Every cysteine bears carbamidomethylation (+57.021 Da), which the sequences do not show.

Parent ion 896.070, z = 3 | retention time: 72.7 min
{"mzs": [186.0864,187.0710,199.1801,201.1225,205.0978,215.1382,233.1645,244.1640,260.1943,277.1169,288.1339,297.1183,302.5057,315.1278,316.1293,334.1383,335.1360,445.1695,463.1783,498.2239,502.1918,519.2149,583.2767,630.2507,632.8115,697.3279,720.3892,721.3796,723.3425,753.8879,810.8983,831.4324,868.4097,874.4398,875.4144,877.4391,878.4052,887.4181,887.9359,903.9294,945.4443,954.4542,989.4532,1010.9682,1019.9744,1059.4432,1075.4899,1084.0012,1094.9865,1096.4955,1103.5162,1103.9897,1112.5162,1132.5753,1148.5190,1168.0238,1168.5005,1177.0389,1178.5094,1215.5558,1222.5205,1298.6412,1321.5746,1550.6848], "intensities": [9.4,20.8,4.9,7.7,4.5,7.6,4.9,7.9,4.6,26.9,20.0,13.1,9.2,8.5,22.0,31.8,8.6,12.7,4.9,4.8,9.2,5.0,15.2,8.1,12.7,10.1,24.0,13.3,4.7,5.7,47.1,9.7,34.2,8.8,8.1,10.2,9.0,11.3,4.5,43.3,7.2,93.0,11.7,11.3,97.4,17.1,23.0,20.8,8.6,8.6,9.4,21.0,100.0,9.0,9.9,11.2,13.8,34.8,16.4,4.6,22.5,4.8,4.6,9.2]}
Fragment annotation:
m/z 720.3892: y6
m/z 498.2239: y8^2 +CD
m/z 583.2767: y10^2 +GI
m/z 632.8115: y11^2 +V
m/z 697.3279: y12^2 +E
m/z 753.8879: y13^2 +I
m/z 810.8983: y14^2 +N
m/z 868.4097: y15^2 +D
m/z 903.9294: y16^2 +A
m/z 954.4542: y17^2 +T
m/z 1019.9744: y18^2 +M
m/z 1084.0012: y19^2 +Q
m/z 1112.5162: y20^2 +G
m/z 1177.0389: y21^2 +E
m/z 187.0710: b2 +EG
m/z 334.1383: b3 +F
m/z 463.1783: b4 +E
m/z 1148.5190: y10-NH3
m/z 945.4443: y17-H2O^2
m/z 1010.9682: y18-H2O^2
m/z 1075.4899: y19-NH3^2
m/z 1103.5162: y20-H2O^2
m/z 1103.9897: y20-NH3^2
m/z 1168.0238: y21-H2O^2
m/z 316.1293: b3-H2O
m/z 445.1695: b4-H2O
m/z 502.1918: b5-H2O
m/z 630.2507: b6-H2O
m/z 186.0864: internal GQ
m/z 205.0978: internal GF
m/z 277.1169: internal FE
m/z 297.1183: internal EGQ-H2O
m/z 315.1278: internal EGQ
Candidate: EGFEGQMTADNIEVGICDANGFRR
Confidence in the match: 99%
PTMs: only the fixed ones; Molecular formula: C111H172N34O40S2; Monoisotopic mass: 2685.1911 Da; Matched intensity: 74%; Bonds covered: 15 of 23; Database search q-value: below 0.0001; Protein: Proteasome subunit alpha type (100115262, A0A7M7G9N9); Taxon: Nasonia vitripennis; Residues whose order the peaks leave open: E1-G2, G15-I16, C17-D18, A19-R24

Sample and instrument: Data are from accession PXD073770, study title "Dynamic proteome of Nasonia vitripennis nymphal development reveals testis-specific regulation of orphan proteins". The material is from Nasonia vitripennis. Proteins were digested with trypsin. Measurements were performed with Q Exactive HF as the instrument.